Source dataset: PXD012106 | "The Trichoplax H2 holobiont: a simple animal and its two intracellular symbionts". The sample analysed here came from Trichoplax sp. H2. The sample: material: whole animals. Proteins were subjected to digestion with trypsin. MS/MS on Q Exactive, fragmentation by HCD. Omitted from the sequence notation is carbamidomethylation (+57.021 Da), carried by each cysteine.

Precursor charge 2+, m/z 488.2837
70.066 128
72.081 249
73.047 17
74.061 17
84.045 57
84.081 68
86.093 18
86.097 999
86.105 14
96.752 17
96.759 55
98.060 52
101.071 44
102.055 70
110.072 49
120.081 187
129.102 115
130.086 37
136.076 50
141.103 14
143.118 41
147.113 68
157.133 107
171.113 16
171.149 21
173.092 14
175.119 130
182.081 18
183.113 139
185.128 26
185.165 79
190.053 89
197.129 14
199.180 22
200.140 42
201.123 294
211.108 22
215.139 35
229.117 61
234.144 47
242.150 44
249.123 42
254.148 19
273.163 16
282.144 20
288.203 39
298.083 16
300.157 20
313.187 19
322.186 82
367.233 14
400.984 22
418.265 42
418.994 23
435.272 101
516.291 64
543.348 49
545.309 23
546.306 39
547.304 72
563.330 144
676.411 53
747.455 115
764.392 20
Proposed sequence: EVALQIFR, 99%
Calculated monoisotopic mass: 974.5549 Da
Mass error: -2.1 ppm
Share of listed intensity explained: 63%
Bond coverage: 6 of 7
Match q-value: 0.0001
Source protein: TOG domain-containing protein (TRIADDRAFT_51271, B3RI53)
Location: 143-150
Stretches of unproven order: E1-V2
Marked peaks: 86.097 [imm L/I], 201.123 [a2], 72.081 [imm V], 120.081 [imm F], 563.330 [y4], 175.119 [y1], 747.455 [y6], 157.133 [internal AL-CO], 435.272 [y3], 322.186 [y2], 102.055 [a1], 229.117 [b2], 84.045 [imm E-H2O], 676.411 [y5], 242.150 [internal LQ], 101.071 [imm Q], 143.118 [internal VA-CO], 546.306 [y4-NH3], 185.128 [internal AL], 211.108 [b2-H2O], 300.157 [b3], 282.144 [b3-H2O], 313.187 [internal ALQ], 171.113 [internal VA]